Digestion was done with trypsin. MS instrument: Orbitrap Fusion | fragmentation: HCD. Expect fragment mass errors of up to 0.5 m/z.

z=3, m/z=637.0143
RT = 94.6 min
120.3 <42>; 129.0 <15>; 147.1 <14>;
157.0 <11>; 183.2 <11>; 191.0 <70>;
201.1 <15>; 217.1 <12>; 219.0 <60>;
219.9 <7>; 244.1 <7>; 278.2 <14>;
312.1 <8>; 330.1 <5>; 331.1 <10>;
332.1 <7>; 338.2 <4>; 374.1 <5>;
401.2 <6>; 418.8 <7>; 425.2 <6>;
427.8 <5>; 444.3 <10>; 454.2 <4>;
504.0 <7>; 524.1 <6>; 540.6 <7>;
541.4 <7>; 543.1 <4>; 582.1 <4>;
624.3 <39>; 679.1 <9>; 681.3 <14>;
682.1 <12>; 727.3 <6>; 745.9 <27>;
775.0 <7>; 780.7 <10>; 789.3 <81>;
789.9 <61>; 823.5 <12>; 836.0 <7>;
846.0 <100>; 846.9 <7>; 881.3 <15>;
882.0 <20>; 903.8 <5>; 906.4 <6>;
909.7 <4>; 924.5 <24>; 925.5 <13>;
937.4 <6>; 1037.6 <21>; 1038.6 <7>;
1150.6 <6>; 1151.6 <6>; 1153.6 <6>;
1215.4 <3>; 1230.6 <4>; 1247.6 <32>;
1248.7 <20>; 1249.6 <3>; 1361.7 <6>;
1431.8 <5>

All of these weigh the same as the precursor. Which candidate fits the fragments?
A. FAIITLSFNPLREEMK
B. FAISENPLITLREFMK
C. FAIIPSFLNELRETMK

The answer is B. How many b and y ions match? 10 for A, 19 for B and 9 for C.

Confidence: near certain
Peak assignments:
147.1 → y1
278.2 → y2
425.2 → y3
823.5 → y6
924.5 → y7
1037.6 → y8
1150.6 → y9
1247.6 → y10
624.3 → y10^2
1361.7 → y11
681.3 → y11^2
745.9 → y12^2
789.3 → y13^2
846.0 → y14^2
219.0 → b2
129.0 → y1-H2O
906.4 → y7-H2O
201.1 → b2-H2O
401.2 → b4-H2O
427.8 → b8-H2O^2
120.3 → Imm-F
925.5 → y7 13C
1038.6 → y8 13C
1248.7 → y10 13C